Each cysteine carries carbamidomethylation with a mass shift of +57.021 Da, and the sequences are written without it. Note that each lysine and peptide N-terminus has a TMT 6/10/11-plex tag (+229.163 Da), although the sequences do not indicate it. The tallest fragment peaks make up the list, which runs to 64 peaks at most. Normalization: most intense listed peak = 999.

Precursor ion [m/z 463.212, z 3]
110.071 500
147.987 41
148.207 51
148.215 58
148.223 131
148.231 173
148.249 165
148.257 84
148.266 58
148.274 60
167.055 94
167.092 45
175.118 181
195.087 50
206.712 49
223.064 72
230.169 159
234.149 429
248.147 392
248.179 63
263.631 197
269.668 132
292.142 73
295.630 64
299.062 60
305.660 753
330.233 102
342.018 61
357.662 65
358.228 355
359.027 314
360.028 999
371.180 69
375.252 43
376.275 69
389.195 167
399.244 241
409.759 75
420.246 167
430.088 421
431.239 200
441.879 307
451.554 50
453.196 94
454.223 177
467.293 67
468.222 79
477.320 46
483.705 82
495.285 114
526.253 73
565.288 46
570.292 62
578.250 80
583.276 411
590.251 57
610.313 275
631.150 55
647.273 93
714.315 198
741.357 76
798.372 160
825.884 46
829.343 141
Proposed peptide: QHDMGHM[Oxidation]MR
ID confidence: weak, 50%
Could also be: QHDMGHMM[Oxidation]R, weak, 45%
Positional isomers that this scan does not fully resolve.
From protein: Fibronectin (FN1, A0ABI7ZUC0) | Neutral mass: 1386.614 Da
Explained peaks (best match): 110.071: imm. H | 175.118: y1 | 230.169: tag ion | 248.147: b2 2+ | 263.631: y4-CH4SO 2+ | 295.630: y4 2+ | 305.660: b3 2+ | 330.233: a1 | 358.228: b1 | 371.180: b4 2+ | 389.195: y3-CH4SO | 441.879: p-CH4SO 3+ | 453.196: y3 | 467.293: a2 | 468.222: b6 2+ | 495.285: b2 | 526.253: y4-CH4SO | 583.276: y5-CH4SO | 590.251: y4 | 610.313: b3 | 647.273: y5 | 714.315: y6-CH4SO | 741.357: b4 | 798.372: b5 | 829.343: y7-CH4SO

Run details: Source species: Felis catus. Experimental condition: material: kidney cortex. The peptides come from proteins digested with trypsin. Analysis was carried out on Orbitrap Fusion Lumos.